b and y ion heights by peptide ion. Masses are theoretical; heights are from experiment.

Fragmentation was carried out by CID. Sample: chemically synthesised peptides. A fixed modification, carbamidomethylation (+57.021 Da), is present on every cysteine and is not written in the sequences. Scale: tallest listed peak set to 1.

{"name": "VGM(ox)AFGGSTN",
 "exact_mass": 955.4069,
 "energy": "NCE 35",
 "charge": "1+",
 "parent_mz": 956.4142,
 "msms": {"304.133": [0.045, "b3"], "375.170": [0.068, "b4"], "435.183": [0.091, "y5"], "522.238": [0.773, "b5"], "579.260": [0.205, "b6"], "582.252": [1.000, "y6"], "636.281": [0.955, "b7"], "653.289": [0.250, "y7"], "723.313": [0.591, "b8"], "800.324": [0.341, "y8"], "824.361": [0.682, "b9"], "857.346": [0.205, "y9"]}}

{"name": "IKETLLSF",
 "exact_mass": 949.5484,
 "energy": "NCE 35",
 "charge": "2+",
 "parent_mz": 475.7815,
 "msms": {"166.086": [0.667, "y1"], "236.642": [0.011, "b4++"], "242.186": [0.011, "b2"], "253.118": [1.000, "y2"], "293.184": [0.011, "b5++"], "366.202": [0.140, "y3"], "371.229": [0.065, "b3"], "393.242": [0.183, "b7++"], "419.239": [0.054, "y7++"], "580.334": [0.075, "y5"], "585.361": [0.032, "b5"], "698.445": [0.118, "b6"], "709.377": [0.043, "y6"], "785.477": [0.258, "b7"]}}

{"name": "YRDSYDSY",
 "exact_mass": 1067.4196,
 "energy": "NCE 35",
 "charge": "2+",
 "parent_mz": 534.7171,
 "msms": {"182.081": [0.320, "y1"], "269.113": [0.190, "y2"], "320.172": [0.050, "b2"], "384.140": [0.080, "y3"], "400.664": [0.140, "b6++"], "435.199": [0.260, "b3"], "444.180": [1.000, "b7++"], "522.231": [0.030, "b4"], "685.294": [0.170, "b5"], "749.262": [0.020, "y6"], "800.321": [0.320, "b6"], "887.353": [0.610, "b7"]}}

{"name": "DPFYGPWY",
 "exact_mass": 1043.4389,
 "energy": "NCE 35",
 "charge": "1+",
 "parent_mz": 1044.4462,
 "msms": {"360.155": [0.122, "b3"], "368.160": [0.194, "y2"], "465.213": [0.623, "y3"], "522.235": [0.867, "y4"], "523.219": [1.000, "b4"], "580.240": [0.398, "b5"], "677.293": [0.061, "b6"], "685.298": [0.479, "y5"], "832.366": [0.071, "y6"], "863.372": [0.388, "b7"], "929.419": [0.041, "y7"]}}

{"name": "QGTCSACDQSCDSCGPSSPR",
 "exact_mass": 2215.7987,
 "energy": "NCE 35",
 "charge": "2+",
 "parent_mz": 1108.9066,
 "msms": {"359.204": [0.180, "y3"], "446.236": [0.040, "y4"], "447.166": [0.040, "b4"], "534.198": [0.020, "b5"], "543.289": [0.290, "y5"], "561.719": [0.010, "y10++"], "600.310": [0.550, "y6"], "605.235": [0.040, "b6"], "726.778": [0.010, "y13++"], "760.341": [0.440, "y7"], "765.265": [0.020, "b7"], "806.793": [0.020, "y14++"], "842.311": [0.080, "y15++"], "847.373": [1.000, "y8"], "880.292": [0.190, "b8"], "962.400": [0.500, "y9"], "965.843": [0.040, "y17++"], "1008.351": [0.170, "b9"], "1016.367": [0.030, "y18++"], "1044.877": [0.690, "y19++"], "1095.383": [0.040, "b10"], "1122.430": [0.380, "y10"], "1209.462": [0.720, "y11"], "1255.414": [0.020, "b11"], "1337.521": [0.380, "y12"], "1370.441": [0.110, "b12"], "1452.548": [0.420, "y13"], "1457.473": [0.030, "b13"], "1612.578": [0.490, "y14"], "1617.503": [0.070, "b14"], "1674.525": [0.050, "b15"], "1683.616": [0.140, "y15"], "1770.648": [0.050, "y16"], "1771.578": [0.030, "b16"], "1858.609": [0.040, "b17"], "1945.641": [0.040, "b18"]}}

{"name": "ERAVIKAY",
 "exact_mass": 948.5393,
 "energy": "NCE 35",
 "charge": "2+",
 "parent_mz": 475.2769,
 "msms": {"182.081": [0.190, "y1"], "253.118": [0.270, "y2"], "286.151": [0.020, "b2"], "349.221": [0.030, "b6++"], "381.213": [0.100, "y3"], "384.740": [1.000, "b7++"], "410.756": [0.350, "y7++"], "456.257": [0.090, "b4"], "494.297": [0.030, "y4"], "569.341": [0.340, "b5"], "664.403": [0.030, "y6"], "697.436": [0.610, "b6"], "768.473": [0.060, "b7"]}}

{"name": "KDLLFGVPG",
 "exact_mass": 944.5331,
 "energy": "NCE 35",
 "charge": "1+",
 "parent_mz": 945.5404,
 "msms": {"470.297": [0.010, "b4"], "617.366": [0.060, "b5"], "674.387": [0.020, "b6"], "773.456": [1.000, "b7"], "870.508": [0.020, "b8"]}}

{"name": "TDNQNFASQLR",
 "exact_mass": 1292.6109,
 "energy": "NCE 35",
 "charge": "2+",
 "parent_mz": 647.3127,
 "msms": {"217.082": [0.030, "b2"], "288.203": [0.200, "y2"], "331.125": [0.030, "b3"], "416.262": [0.210, "y3"], "459.183": [0.120, "b4"], "482.254": [0.040, "y8++"], "503.294": [0.780, "y4"], "539.275": [0.450, "y9++"], "573.226": [0.150, "b5"], "574.331": [1.000, "y5"], "596.789": [0.020, "y10++"], "720.295": [0.180, "b6"], "721.399": [0.600, "y6"], "791.332": [0.140, "b7"], "835.442": [0.580, "y7"], "878.364": [0.050, "b8"], "963.501": [0.150, "y8"], "1006.422": [0.070, "b9"], "1077.544": [0.060, "y9"], "1119.506": [0.110, "b10"]}}

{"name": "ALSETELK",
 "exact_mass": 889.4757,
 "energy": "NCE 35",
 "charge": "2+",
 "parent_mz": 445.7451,
 "msms": {"147.113": [0.030, "y1"], "185.128": [0.240, "b2"], "245.647": [0.020, "y4++"], "260.197": [0.030, "y2"], "272.160": [0.030, "b3"], "353.685": [0.050, "y6++"], "389.239": [0.030, "y3"], "401.203": [0.030, "b4"], "410.227": [0.040, "y7++"], "490.287": [0.050, "y4"], "502.251": [0.010, "b5"], "619.330": [0.060, "y5"], "631.293": [0.020, "b6"], "706.362": [1.000, "y6"], "744.377": [0.040, "b7"]}}

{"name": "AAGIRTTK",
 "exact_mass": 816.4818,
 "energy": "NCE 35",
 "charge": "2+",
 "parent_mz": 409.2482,
 "msms": {"143.081": [0.190, "b2"], "147.113": [0.130, "y1"], "200.103": [0.080, "b3"], "248.160": [0.040, "y2"], "285.672": [0.110, "b6++"], "309.700": [0.040, "y5++"], "313.187": [0.030, "b4"], "338.211": [1.000, "y6++"], "349.208": [0.060, "y3"], "373.730": [0.960, "y7++"], "469.288": [0.090, "b5"], "505.309": [0.300, "y4"], "570.336": [0.070, "b6"], "618.393": [0.090, "y5"], "671.383": [0.370, "b7"], "675.415": [0.950, "y6"], "746.452": [0.070, "y7"]}}

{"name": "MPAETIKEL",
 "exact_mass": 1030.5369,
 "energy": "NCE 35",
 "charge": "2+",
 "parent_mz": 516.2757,
 "msms": {"229.101": [0.030, "b2"], "251.665": [0.010, "y4++"], "261.145": [0.030, "y2"], "300.138": [0.070, "b3"], "389.239": [0.080, "y3"], "402.229": [0.020, "y7++"], "429.180": [0.060, "b4"], "450.755": [1.000, "y8++"], "502.324": [0.060, "y4"], "530.228": [0.020, "b5"], "603.371": [0.120, "y5"], "643.312": [0.120, "b6"], "732.414": [0.080, "y6"], "771.407": [0.130, "b7"], "803.451": [0.190, "y7"], "900.450": [0.260, "b8"]}}

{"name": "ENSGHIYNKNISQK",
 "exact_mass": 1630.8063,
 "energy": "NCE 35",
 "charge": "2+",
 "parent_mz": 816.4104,
 "msms": {"244.093": [0.040, "b2"], "275.171": [0.020, "y2"], "362.203": [0.240, "y3"], "401.180": [0.020, "b7++"], "458.201": [0.040, "b8++"], "475.287": [0.160, "y4"], "525.205": [0.320, "b5"], "554.311": [0.040, "y9++"], "589.330": [0.160, "y5"], "622.841": [0.160, "y10++"], "638.289": [0.320, "b6"], "651.352": [0.280, "y11++"], "679.328": [0.040, "b12++"], "694.868": [0.560, "y12++"], "717.425": [0.160, "y6"], "743.358": [0.560, "b13++"], "751.889": [0.460, "y13++"], "801.353": [0.460, "b7"], "831.468": [0.260, "y7"], "915.396": [0.100, "b8"], "994.532": [1.000, "y8"], "1043.490": [0.080, "b9"], "1107.616": [0.440, "y9"], "1157.533": [0.040, "b10"], "1270.617": [0.240, "b11"], "1357.650": [0.120, "b12"], "1388.728": [0.040, "y12"], "1485.708": [0.120, "b13"]}}

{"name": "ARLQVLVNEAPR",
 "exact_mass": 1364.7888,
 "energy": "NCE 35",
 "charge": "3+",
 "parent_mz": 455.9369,
 "msms": {"272.172": [0.214, "y2"], "293.651": [0.286, "y5++"], "341.230": [0.571, "b3"], "343.209": [0.786, "y3"], "390.758": [1.000, "b7++"], "399.727": [0.143, "y7++"], "447.780": [0.143, "b8++"], "469.288": [0.071, "b4"], "472.251": [0.214, "y4"], "512.301": [0.786, "b9++"], "547.819": [0.143, "b10++"], "568.357": [0.428, "b5"], "569.833": [0.357, "y10++"], "586.294": [0.929, "y5"], "681.441": [0.428, "b6"], "685.363": [0.357, "y6"], "780.509": [0.214, "b7"]}}

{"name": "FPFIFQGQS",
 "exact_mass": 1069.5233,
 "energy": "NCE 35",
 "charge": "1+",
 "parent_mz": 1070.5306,
 "msms": {"392.197": [0.060, "b3"], "419.188": [0.040, "y4"], "505.281": [0.250, "b4"], "566.257": [0.230, "y5"], "652.349": [0.260, "b5"], "679.341": [0.110, "y6"], "780.408": [0.800, "b6"], "826.409": [0.030, "y7"], "837.429": [0.280, "b7"], "923.462": [0.160, "y8"], "965.488": [1.000, "b8"]}}